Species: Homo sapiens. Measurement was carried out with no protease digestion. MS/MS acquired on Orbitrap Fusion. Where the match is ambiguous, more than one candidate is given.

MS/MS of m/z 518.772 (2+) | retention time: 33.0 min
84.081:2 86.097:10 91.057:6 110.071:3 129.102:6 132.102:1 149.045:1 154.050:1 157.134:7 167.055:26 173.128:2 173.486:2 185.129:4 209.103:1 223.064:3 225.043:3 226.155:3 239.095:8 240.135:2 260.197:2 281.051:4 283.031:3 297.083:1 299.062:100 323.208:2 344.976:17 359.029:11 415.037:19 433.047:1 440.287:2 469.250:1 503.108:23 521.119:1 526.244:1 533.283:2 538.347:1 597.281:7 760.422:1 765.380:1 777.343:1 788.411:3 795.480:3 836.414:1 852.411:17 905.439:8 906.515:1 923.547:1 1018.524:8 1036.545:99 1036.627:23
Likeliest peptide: ALSM[Oxidation]ETQKL
Certainty: 90%
Elemental formula: C43H77N11O16S
Bonds covered: 4 of 8
Source protein: Chromosome alignment-maintaining phosphoprotein 1 (CHAMP1, Q96JM3)
Position in protein: 129-137
Species: Homo sapiens
Interpreted peaks:
y7 852.411
immonium L/I 86.097
b8 905.439
a2 157.134
b2 185.129
y7-CH4SO 788.411
immonium K-NH3 84.081
y2 260.197
y6 765.380
b7 777.343
y1 132.102